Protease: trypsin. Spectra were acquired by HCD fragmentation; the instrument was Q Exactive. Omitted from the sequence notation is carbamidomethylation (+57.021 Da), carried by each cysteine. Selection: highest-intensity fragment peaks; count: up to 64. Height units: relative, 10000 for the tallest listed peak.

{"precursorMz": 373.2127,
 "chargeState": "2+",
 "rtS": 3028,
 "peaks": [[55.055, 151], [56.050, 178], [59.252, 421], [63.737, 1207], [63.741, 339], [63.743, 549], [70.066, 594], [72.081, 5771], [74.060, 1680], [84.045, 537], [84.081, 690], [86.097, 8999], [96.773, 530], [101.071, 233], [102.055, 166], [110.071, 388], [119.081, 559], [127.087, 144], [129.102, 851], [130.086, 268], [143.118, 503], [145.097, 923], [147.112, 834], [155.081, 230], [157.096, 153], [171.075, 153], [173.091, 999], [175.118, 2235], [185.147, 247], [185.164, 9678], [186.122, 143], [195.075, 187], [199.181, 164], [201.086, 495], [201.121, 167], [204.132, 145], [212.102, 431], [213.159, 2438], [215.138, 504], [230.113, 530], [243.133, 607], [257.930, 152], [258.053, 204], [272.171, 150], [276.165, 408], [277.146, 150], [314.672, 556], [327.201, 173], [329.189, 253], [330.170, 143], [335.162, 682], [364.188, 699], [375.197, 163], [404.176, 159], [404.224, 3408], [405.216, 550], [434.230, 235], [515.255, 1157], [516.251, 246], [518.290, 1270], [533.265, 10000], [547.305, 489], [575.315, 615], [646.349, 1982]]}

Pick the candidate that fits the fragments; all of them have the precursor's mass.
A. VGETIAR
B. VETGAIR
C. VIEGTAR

C
b and y ion matches: 3 for A, 3 for B and 5 for C.

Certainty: probable, 85%
Fragment annotation: 533.265 (y5) | 185.164 (a2) | 86.097 (immonium L/I) | 72.081 (immonium V) | 404.224 (y4) | 213.159 (b2) | 175.118 (y1) | 646.349 (y6) | 74.060 (immonium T) | 515.255 (y5-H2O) | 173.091 (int TA) | 145.097 (int TA-CO) | 243.133 (int IE) | 314.672 (y6-H2O 2+) | 84.045 (immonium E-H2O) | 230.113 (int GTA) | 215.138 (int IE-CO) | 212.102 (int GTA-H2O) | 329.189 (y3-H2O) | 155.081 (int TA-H2O) | 102.055 (immonium E)